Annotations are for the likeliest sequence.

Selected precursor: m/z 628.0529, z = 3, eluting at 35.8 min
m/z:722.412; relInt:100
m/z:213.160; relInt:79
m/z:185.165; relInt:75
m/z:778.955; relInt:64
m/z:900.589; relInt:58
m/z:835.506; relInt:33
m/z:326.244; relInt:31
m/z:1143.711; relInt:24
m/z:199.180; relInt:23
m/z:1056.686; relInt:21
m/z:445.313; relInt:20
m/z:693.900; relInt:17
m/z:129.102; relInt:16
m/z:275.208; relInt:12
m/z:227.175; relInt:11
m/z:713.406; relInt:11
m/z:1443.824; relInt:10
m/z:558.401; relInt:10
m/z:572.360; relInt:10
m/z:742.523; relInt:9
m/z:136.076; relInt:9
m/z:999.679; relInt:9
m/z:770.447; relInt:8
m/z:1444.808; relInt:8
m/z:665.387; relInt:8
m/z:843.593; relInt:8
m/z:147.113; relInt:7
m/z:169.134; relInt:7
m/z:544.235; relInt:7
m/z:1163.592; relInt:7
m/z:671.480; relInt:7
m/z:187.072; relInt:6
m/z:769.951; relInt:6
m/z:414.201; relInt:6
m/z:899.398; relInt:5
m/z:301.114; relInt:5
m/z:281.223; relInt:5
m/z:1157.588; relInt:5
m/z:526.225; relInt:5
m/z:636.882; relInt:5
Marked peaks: 147.113: y1, 275.208: y2, 445.313: y4, 558.401: y5, 671.480: y6, 742.523: y7, 900.589: y9, 1056.686: y11, 1143.711: y12, 572.360: y12++, 636.882: y13++, 665.387: y14++, 693.900: y15++, 1443.824: y16, 722.412: y16++, 778.955: y17++, 835.506: y18++, 213.160: b2, 326.244: b3, 129.102: y1-H2O, 713.406: y16-H2O++, 769.951: y17-H2O++, 770.447: y17-NH3++, 185.165: a2, 187.072: GE internal, 199.180: IL-CO internal, 227.175: IL internal, 301.114: GGGE internal
Peptide call: LVILGGGESGVGTALLGIKK [0.99]
Elemental formula: C85H152N22O25; Theoretical neutral mass: 1881.1299 Da; Mass error: +3.7 ppm; Share of listed intensity explained: 90%; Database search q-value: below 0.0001; Source protein: UDP-N-acetylmuramoylalanine--D-glutamate ligase (murD, F0RDT1); Protein's organism: Cellulophaga lytica; Precursor neutral mass: 1881.137 Da; Residues whose order the peaks leave open: L1-V2, G10-V11, G12-T13, G17-I18

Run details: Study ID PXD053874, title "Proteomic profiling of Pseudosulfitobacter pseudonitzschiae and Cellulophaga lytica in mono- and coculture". The study covers Cellulophaga lytica and Pseudosulfitobacter pseudonitzschiae. The sample: material: cells from agar colonies; medium: RMAR agar (1.2% agar). The sample was digested using trypsin. Run on Orbitrap Exploris 480, fragmented with HCD.